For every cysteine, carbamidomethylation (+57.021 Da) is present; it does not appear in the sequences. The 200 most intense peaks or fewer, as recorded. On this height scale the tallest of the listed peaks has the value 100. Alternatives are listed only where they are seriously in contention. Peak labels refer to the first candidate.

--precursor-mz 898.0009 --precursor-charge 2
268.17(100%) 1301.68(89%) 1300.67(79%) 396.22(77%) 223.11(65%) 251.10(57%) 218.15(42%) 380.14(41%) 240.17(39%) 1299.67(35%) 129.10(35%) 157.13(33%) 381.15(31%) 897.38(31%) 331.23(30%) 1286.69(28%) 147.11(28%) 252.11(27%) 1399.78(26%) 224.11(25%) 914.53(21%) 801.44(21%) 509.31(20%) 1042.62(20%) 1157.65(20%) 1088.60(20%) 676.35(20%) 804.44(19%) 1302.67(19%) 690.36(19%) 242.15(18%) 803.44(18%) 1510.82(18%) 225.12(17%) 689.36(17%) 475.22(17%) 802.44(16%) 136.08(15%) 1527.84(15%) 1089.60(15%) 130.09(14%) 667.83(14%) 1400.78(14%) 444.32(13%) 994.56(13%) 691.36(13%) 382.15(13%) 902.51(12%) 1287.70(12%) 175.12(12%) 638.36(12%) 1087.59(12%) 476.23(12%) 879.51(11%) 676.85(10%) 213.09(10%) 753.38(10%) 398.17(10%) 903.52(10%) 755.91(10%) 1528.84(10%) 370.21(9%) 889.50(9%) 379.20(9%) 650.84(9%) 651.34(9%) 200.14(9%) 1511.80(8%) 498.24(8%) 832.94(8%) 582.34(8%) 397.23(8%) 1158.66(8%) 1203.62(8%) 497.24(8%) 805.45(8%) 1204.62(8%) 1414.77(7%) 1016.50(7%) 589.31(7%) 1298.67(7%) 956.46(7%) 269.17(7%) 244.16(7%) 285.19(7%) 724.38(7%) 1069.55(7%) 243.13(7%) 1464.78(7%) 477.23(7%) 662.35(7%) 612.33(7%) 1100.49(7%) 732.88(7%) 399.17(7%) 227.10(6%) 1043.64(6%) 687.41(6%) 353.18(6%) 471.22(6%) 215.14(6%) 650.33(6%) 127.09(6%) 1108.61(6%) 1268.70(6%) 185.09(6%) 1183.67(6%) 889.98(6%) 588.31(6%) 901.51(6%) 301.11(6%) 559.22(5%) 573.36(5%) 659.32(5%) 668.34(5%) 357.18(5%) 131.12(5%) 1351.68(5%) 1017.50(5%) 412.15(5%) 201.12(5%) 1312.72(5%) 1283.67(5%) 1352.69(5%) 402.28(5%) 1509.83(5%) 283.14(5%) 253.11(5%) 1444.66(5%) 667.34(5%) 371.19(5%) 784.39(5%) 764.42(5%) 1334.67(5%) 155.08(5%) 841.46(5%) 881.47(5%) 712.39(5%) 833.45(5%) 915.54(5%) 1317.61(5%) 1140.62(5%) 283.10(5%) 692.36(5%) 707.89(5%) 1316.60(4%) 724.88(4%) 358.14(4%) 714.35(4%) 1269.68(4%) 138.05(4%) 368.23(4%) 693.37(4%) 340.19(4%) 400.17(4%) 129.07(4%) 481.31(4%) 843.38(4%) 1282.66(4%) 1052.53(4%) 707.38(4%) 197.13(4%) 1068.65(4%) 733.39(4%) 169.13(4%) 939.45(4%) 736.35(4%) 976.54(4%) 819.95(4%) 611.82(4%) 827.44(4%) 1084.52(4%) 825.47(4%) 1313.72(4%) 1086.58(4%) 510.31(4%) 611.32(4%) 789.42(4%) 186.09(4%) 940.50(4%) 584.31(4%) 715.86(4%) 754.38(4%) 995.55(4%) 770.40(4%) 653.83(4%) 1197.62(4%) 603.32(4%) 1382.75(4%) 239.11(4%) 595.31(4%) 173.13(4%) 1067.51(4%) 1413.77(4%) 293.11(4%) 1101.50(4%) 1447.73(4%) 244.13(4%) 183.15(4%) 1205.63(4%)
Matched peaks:
  268.17 b2
  396.22 b3
  218.15 y2
  240.17 a2
  129.10 y1-H2O
  331.23 y3
  1286.69 y11
  147.11 y1
  1399.78 y12
  914.53 y8
  801.44 y7
  509.31 b4
  1042.62 y9
  1157.65 y10
  676.35 b11^2+
  242.15 QL internal
  1510.82 y13-NH3
  225.12 LE-H2O internal
  1527.84 y13
  130.09 y1-NH3
  667.83 b11-NH3^2+
  1400.78 y12 isotope
  444.32 y4
  994.56 b8
  1287.70 y11 isotope
  638.36 b5
  676.85 b11^2+ isotope
  753.38 b6
  755.91 y13-NH3^2+
  1528.84 y13 isotope
  370.21 QQL internal
  889.50 precursor-NH3^2+
  379.20 b3-NH3
  200.14 y2-H2O
  397.23 b3 isotope
  1158.66 y10 isotope
  269.17 b2 isotope
  724.38 b12-NH3^2+
  243.13 LE internal
  1464.78 b12
  732.88 b12^2+
  1043.64 y9 isotope
  687.41 y6
  353.18 QLE-H2O internal
  471.22 LNNE internal
  215.14 LE-CO internal
  1108.61 b9
  573.36 y5
  668.34 b11-NH3^2+ isotope
  357.18 NEL internal
  1351.68 b11
  201.12 y2-NH3
  1352.69 b11 isotope
  1509.83 y13-H2O
  667.34 b11-H2O^2+
  371.19 QLE internal
  764.42 y13^2+
  1334.67 b11-NH3
  881.47 b7
  915.54 y8 isotope
  1140.62 y10-NH3
  724.88 b12-NH3^2+ isotope
  358.14 NNE internal
  1269.68 y11-NH3
  368.23 a3
  481.31 a4
  736.35 b6-NH3
  976.54 b8-H2O
  819.95 y14-NH3^2+
  611.82 b10^2+
  510.31 b4 isotope
  789.42 b13^2+
  754.38 b6 isotope
  995.55 b8 isotope
  603.32 b10-NH3^2+
  1382.75 y12-NH3
  1447.73 b12-NH3
  244.13 DK internal
Suggested sequence: (+26.02)-LQQLEDKLNNELLAK
Conf.: moderate
Observed mass: 1793.987 Da

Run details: Species listed for the study: Aedes aegypti and Dengue virus. Cleavage enzyme: trypsin.